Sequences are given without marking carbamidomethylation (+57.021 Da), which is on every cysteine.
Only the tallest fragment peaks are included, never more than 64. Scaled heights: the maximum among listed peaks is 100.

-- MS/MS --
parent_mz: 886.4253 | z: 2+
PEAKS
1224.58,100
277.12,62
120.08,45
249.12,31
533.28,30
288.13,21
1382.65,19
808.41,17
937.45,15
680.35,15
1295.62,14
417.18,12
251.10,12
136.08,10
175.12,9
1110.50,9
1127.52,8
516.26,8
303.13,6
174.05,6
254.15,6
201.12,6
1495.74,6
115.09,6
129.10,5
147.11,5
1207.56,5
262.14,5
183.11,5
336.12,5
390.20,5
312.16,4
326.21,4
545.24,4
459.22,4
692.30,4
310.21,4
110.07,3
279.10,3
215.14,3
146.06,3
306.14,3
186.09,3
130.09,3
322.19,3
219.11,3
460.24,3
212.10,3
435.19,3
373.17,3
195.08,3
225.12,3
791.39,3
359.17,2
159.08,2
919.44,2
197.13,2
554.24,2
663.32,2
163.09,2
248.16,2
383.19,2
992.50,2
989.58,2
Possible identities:
1. FELSAPW(+3.99)EQFPNFR [90%]
PTMs: oxidation to kynurenine on W7 | Elemental formula: C84H114N20O23 | Monoisotopic mass: 1770.8366 Da | Precursor mass error: -0.3 ppm | Matched intensity: 78% | Bond coverage: 11 of 13 | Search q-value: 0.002 | Precursor neutral mass: 1770.836 Da | Residues the ladder does not order: F1-E2, P11-N12
Peak assignments: 120.08: immonium F, 159.08: int(SA), 175.12: y1, 183.11: int(LS-18), 201.12: int(LS), 212.10: int(PN), 249.12: a2, 277.12: b2, 288.13: int(PW(+3.99)), 322.19: y2, 359.17: int(APW(+3.99)), 390.20: b3, 417.18: int(PW(+3.99)E), 459.22: b4-18, 516.26: y4-17, 533.28: y4, 545.24: int(PW(+3.99)EQ), 663.32: y5-17, 680.35: y5, 692.30: int(PW(+3.99)EQF), 791.39: y6-17, 808.41: y6, 919.44: y7-18, 937.45: y7, 1110.50: y8-17, 1127.52: y8, 1207.56: y9-17, 1224.58: y9, 1295.62: y10, 1382.65: y11, 1495.74: y12

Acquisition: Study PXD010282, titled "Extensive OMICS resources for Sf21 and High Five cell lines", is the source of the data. Species in the dataset: Spodoptera frugiperda and Trichoplusia ni. Enzymatic digestion was performed using trypsin. Fragment m/z values are singly charged equivalents where a charge could be assigned, and as recorded otherwise.